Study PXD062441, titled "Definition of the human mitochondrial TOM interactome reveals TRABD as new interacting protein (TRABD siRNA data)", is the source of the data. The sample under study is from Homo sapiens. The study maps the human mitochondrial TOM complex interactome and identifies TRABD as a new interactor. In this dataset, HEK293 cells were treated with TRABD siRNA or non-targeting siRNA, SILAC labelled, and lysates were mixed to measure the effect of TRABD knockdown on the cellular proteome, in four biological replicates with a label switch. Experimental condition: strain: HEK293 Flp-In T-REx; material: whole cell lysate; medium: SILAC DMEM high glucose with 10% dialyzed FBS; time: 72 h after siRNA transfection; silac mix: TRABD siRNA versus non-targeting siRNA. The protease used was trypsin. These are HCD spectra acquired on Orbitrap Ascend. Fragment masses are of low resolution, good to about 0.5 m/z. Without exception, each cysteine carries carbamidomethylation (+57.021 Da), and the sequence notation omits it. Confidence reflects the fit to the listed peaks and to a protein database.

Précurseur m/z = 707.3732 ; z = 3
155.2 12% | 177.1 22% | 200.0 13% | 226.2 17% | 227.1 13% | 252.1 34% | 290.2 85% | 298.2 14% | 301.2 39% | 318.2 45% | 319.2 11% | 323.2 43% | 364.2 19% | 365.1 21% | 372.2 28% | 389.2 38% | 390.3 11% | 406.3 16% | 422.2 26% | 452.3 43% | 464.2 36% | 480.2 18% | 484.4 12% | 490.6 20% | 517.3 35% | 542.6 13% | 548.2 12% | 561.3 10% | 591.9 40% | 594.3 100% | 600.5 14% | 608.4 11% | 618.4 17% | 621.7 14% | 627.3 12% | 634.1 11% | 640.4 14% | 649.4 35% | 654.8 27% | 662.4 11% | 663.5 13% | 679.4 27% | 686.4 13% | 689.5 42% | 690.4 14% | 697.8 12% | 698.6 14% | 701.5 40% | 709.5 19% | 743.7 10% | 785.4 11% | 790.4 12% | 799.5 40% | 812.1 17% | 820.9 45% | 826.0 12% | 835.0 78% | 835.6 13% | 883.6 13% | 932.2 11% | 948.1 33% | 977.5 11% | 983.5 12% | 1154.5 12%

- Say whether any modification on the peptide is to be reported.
  Yes. On the peptide: a heavy SILAC label on R1, a heavy SILAC label on R4 and a heavy SILAC label on K19.

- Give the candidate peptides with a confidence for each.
  R(+10)PLR(+10)PQVVTDDDGQAPEAK(+8) (confidence 99%)

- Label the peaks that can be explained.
  155.2 y1, 226.2 y2, 452.3 y4, 591.9 b10++, 627.3 y12++, 640.4 b5, 649.4 b11++, 701.5 precursor-H2O+++, 790.4 b14-H2O++, 799.5 b14++, 826.0 b15-H2O++, 835.0 b15++, 883.6 b16++, 948.1 b17++, 977.5 y18++, 983.5 b18++, 1154.5 y11

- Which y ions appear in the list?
  y1, y2, y4, y11, y12 and y18.

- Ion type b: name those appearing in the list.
  b5, b10, b11, b14, b15, b16, b17 and b18.

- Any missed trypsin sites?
  Missed cleavages: none.

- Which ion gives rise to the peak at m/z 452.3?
  The signal at m/z 452.3 is annotated y4: the last 4 residues (PEAK), charge 1+.